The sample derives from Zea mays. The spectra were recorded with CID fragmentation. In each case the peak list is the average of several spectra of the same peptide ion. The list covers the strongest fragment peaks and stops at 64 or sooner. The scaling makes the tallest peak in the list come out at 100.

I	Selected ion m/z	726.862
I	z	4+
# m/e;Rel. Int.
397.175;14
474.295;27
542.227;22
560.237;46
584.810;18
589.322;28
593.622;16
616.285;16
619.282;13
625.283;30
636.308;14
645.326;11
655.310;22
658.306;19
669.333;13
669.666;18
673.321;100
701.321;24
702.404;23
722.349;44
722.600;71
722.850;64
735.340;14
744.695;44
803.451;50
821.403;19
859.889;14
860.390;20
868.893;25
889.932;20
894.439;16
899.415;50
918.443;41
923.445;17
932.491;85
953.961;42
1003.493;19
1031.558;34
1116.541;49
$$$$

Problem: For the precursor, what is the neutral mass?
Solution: 2903.419 Da; that is (m/z − 1.00728) times 4.

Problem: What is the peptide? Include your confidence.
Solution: HSATYLPEVAGHEGWTHVETIDSLVR
Estimated probability: 99%

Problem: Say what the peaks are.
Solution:
b6: 673.32
y8: 932.49
prec-NH3++++: 722.60
prec-NH3++++ iso1: 722.85
y7: 803.45
b8: 899.42
y20++: 1116.54
b5: 560.24
prec-H2O++++: 722.35
y20+++: 744.70
y17++: 953.96
y16++: 918.44
y9: 1031.56
b17+++: 625.28
y5: 589.32
y4: 474.30
b16++: 868.89
b19+++: 701.32
y6: 702.40
b6-H2O: 655.31
b5-H2O: 542.23
b16-H2O++ iso1: 860.39
y15++: 889.93
b18+++: 658.31
y18++: 1003.49
y14++: 821.40
y18+++ iso1: 669.67
y10++: 584.81
y15+++: 593.62
b16-H2O++: 859.89
y17+++: 636.31
b4: 397.18
y18+++: 669.33
a6: 645.33

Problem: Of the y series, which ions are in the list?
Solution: y4, y5, y6, y7, y8, y9, y10, y14, y15, y16, y17, y18 and y20.

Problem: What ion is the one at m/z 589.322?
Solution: The signal at m/z 589.322 is annotated y5: the last 5 residues (DSLVR), charge 1+.

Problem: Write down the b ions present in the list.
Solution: b4, b5, b6, b8, b16, b17, b18 and b19.

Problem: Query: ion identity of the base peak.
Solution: You are looking at b6 at m/z 673.321, which corresponds to the first 6 residues (HSATYL), charge 1+.